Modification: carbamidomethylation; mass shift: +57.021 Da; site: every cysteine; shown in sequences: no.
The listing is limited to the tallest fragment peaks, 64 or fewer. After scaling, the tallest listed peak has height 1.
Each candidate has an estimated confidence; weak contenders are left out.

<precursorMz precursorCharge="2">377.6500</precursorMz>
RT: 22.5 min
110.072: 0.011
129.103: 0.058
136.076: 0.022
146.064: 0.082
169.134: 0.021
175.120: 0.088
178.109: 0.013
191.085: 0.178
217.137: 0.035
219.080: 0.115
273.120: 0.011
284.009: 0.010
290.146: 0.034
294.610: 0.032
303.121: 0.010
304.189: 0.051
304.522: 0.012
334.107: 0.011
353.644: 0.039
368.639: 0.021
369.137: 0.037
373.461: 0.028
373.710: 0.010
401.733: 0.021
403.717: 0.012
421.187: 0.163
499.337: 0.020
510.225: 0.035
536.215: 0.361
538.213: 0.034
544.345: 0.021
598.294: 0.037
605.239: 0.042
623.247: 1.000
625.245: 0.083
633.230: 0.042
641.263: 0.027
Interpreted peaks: 175.120 = y1, 191.085 = a2, 219.080 = b2, 273.120 = y2-NH3, 290.146 = y2, 303.121 = y5-H2O++, 334.107 = b3, 368.639 = precursor-H2O++, 369.137 = precursor-NH3++, 421.187 = y3, 536.215 = y4, 605.239 = y5-H2O, 623.247 = y5
Hits:
  MSDMDR (prob. 0.90)
Calculated mass: 753.2786 Da; Protein match: DNA replication licensing factor MCM3 (MCM3, P25205); Protein's organism: Homo sapiens; Measured neutral mass: 753.285 Da

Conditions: Sample from Homo sapiens. The protein sample was treated with trypsin for digestion. Ion dissociation was performed by HCD.